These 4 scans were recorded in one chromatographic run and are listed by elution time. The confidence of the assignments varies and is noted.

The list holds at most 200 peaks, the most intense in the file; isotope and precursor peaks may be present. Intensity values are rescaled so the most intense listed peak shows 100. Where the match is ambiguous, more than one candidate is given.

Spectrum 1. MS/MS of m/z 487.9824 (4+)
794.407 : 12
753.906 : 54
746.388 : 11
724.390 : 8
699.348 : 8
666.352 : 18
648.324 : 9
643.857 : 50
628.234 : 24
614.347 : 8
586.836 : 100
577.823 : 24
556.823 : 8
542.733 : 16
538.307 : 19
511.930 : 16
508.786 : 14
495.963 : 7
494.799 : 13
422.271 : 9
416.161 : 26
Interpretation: (fo)-SYHPDVNKDAGAEDKFK [0.25]; or S(fo)YHPDVNKDAGAEDKFK [0.10]
Assigned peaks (top candidate): 416.161 = b3, 422.271 = y3, 511.930 = y14 3+, 542.733 = b9 2+, 628.234 = b5, 648.324 = y5-H2O, 666.352 = y5, 794.407 = y7

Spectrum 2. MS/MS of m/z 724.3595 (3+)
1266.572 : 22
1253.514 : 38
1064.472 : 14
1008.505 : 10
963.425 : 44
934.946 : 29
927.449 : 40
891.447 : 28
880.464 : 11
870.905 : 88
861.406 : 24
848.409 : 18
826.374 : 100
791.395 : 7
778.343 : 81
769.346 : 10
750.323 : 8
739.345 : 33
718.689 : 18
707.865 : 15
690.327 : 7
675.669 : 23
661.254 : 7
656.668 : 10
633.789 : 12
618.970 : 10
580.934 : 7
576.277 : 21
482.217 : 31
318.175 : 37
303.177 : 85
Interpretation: FGIIK(cam)GTMTTTHSYTGDQR [0.70]; or FGIIKGTM(cam)TTTHSYTGDQR [0.05]
Assigned peaks (top candidate): 303.177 = y2, 318.175 = b3, 482.217 = y8 2+, 576.277 = y5, 633.789 = y11 2+, 707.865 = b13-H2O 2+, 718.689 = p-NH3 3+, 739.345 = y6, 769.346 = y14-H2O 2+, 778.343 = y14 2+, 826.374 = y7, 870.905 = y15 2+, 927.449 = y16 2+, 934.946 = b17 2+, 963.425 = y8, 1064.472 = y9, 1266.572 = y11

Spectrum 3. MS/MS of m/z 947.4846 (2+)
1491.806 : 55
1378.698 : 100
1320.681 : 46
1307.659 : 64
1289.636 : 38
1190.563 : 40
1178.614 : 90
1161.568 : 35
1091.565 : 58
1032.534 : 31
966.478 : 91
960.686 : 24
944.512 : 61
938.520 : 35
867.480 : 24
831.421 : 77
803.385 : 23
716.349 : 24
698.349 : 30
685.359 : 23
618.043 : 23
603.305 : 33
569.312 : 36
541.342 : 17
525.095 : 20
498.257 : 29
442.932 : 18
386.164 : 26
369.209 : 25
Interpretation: TLTAEAESFLKEGIQEQ [0.90]
Formula: C82H132N20O31
Theoretical neutral mass: 1892.9367 Da
Organism: Arabidopsis thaliana
Termini: one end was not made by the enzyme
Assigned peaks: 498.257 = b5-H2O, 698.349 = b7-H2O, 716.349 = b7, 803.385 = b8, 831.421 = y7, 944.512 = y8, 1178.614 = y10, 1289.636 = y11-H2O, 1307.659 = y11, 1320.681 = b12, 1378.698 = y12

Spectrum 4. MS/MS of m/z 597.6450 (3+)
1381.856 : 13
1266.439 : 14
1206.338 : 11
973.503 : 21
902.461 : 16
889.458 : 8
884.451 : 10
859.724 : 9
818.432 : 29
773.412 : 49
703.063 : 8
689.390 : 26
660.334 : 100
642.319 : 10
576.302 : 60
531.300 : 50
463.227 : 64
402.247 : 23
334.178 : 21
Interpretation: (cam)-YIELLEAEIEELNR [0.70]
Assigned peaks: 334.178 = b2, 402.247 = y3, 463.227 = b3, 531.300 = y4, 576.302 = b4, 642.319 = y5-H2O, 660.334 = y5, 689.390 = b5, 773.412 = y6, 818.432 = b6, 884.451 = y7-H2O, 889.458 = b7, 902.461 = y7, 973.503 = y8

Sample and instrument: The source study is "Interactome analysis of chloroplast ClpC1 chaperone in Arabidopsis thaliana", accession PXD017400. Sampled organism(s): Arabidopsis thaliana. Sample conditions: material: rosette leaf, StrepTactin affinity eluate. Digest: trypsin. MS instrument: Q Exactive.